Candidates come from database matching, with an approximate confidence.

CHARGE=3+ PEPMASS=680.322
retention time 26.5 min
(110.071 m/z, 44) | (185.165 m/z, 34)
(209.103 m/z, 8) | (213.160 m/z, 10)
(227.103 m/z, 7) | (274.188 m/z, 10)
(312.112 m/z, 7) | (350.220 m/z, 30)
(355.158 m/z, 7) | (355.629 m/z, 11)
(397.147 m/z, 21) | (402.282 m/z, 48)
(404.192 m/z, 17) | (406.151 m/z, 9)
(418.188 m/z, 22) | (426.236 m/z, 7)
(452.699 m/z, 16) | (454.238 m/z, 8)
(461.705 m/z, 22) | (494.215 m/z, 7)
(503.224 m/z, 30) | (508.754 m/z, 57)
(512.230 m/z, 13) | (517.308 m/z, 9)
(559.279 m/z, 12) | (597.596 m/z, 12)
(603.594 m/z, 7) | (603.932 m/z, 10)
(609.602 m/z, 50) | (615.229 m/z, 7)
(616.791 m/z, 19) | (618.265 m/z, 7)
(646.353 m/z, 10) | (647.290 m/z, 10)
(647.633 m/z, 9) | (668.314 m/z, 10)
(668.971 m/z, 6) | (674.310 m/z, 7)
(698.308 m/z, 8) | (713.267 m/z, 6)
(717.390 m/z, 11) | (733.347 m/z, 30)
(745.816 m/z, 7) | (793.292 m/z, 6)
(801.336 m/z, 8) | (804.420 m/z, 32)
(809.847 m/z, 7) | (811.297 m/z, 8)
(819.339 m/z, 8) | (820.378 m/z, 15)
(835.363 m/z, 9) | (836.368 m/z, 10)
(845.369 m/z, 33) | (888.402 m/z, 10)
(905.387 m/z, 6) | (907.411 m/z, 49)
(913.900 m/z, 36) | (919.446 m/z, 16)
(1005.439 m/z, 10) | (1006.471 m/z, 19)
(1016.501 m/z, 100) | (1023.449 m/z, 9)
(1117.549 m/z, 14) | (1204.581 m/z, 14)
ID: VLHAQC[Methylthio]HSTPDSAEDVRK
Posterior probability: 99%
Intensity explained: 69%
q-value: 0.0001
Protein: Alpha-2-HS-glycoprotein (Ahsg, P24090)
Protein positions: 127-144
Species: Rattus norvegicus
Peak labels: 1016.501 y9, 508.754 y9++, 609.602 y16+++, 402.282 y3, 110.071 imm. H, 913.900 y16++, 185.165 a2, 845.369 y15++, 804.420 y7, 350.220 b3, 503.224 b9-H2O++, 461.705 b8++, 418.188 b7++, 919.446 y8, 452.699 b8-H2O++, 1204.581 y11, 1117.549 y10, 512.230 b9++, 559.279 y10++, 717.390 y6, 213.160 b2, 1005.439 b9-H2O, 836.368 y15-H2O++, 646.353 y5, 1023.449 b9, 517.308 y4, 835.363 b7, 801.336 y14-NH3++, 819.339 b15++, 209.103 internal-HA, 698.308 b6, 615.229 internal-PDSAED, 745.816 y13++, 809.847 y14++, 618.265 b11++, 674.310 precursor-H2O+++
Probable co-eluting peptide: AGPEVSSPGTSESR, 2+, precursor 680.82. Ions: 355.158 b4, 733.347 y7, 820.378 y8, 907.411 y9

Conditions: organism=Rattus norvegicus. The sample: strain: BXH6 recombinant inbred; material: liver; genotype: wild type. Peptides were generated by digestion with trypsin. MS instrument: Orbitrap Exploris 480 | fragmentation: HCD.